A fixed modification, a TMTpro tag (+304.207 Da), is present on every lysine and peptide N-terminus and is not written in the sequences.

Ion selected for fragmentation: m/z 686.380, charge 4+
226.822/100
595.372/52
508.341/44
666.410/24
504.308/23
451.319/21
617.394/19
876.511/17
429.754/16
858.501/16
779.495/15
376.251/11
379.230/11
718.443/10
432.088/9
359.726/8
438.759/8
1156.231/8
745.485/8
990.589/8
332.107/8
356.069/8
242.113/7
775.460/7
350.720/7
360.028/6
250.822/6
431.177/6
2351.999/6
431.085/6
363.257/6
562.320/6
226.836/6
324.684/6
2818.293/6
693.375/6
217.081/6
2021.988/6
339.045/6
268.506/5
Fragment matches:
217.081,SE internal
332.107,TDD internal
376.251,b1
431.177,TDDV internal
451.319,y1
504.308,b2
508.341,y2
595.372,y3
617.394,b3
666.410,y4
718.443,b4
775.460,b5
779.495,y5
858.501,b6-H2O
876.511,b6
Proposed peptide: AQITGTLSQSEITDDVLASGK 99%
Molecular formula: C105[13C]14H202N26[15N]4O42
Monoisotopic mass: 2741.4944 Da
Matched intensity: 50%
Backbone bonds with an ion: 11 of 20
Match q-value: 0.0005
Protein's organism: Bdellovibrio bacteriovorus
Precursor neutral mass: 2741.491 Da
Residues whose order the peaks leave open: L7-V16

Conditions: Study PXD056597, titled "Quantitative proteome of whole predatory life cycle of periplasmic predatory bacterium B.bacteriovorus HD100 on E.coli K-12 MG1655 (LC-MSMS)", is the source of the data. Source organism: Bdellovibrio bacteriovorus HD100. Conditions of this sample: strain: HD100 and K-12 MG1655; material: cell pellet; genotype: wild type; medium: Ca/HEPES buffer. Protein cleavage by trypsin. Spectra were acquired on Orbitrap Fusion Lumos.